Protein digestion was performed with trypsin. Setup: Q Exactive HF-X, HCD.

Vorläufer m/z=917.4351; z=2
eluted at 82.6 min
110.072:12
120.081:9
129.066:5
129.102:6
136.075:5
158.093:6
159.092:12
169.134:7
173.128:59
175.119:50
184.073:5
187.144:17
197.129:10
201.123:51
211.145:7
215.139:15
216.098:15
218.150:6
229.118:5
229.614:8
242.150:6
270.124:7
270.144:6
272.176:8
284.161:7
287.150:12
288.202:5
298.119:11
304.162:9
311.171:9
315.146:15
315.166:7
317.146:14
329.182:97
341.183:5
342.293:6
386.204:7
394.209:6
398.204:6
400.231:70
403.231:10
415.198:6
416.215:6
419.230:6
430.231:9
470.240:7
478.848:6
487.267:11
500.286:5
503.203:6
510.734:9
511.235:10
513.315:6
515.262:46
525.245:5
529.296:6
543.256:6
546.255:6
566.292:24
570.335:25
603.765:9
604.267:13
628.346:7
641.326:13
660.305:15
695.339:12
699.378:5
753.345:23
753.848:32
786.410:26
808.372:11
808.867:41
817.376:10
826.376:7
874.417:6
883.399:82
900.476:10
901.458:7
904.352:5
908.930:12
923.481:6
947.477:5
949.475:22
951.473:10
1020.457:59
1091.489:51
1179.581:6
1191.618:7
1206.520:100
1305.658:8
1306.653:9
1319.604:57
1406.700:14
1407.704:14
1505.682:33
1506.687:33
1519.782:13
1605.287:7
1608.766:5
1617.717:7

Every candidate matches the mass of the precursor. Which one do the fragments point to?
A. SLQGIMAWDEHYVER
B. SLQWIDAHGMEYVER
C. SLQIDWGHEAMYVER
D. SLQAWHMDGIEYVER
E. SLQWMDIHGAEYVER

B (SLQWIDAHGMEYVER).

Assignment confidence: high, 99%
Fragment matches:
y1 +R	175.12
y2 +E	304.16
y3 +V	403.23
y4 +Y	566.29
y5 +E	695.34
y6 +M	826.38
y7 +G	883.40
y8 +H	1020.46
y8++	510.73
y9 +A	1091.49
y9++	546.26
y10 +D	1206.52
y10++	603.77
y11 +I	1319.60
y11++	660.31
y12 +W	1505.68
y12++	753.35
y13++ +Q	817.38
b2 +SL	201.12
b3 +Q	329.18
b4 +W	515.26
b5 +I	628.35
b8 +DAH	951.47
y1-NH3	158.09
y3-NH3	386.20
y6-H2O	808.37
y13-NH3++	808.87
b3-H2O	311.17
a2	173.13
a4	487.27
int. ID	229.12
int. LQ	242.15
int. QW-CO	287.15
int. QW	315.15
int. WID	415.20
int. QWID	543.26
imm H	110.07
imm Y	136.08
imm W	159.09
y8++ M+1	511.24
y10++ M+1	604.27
y12++ M+1	753.85
y12 M+1	1506.69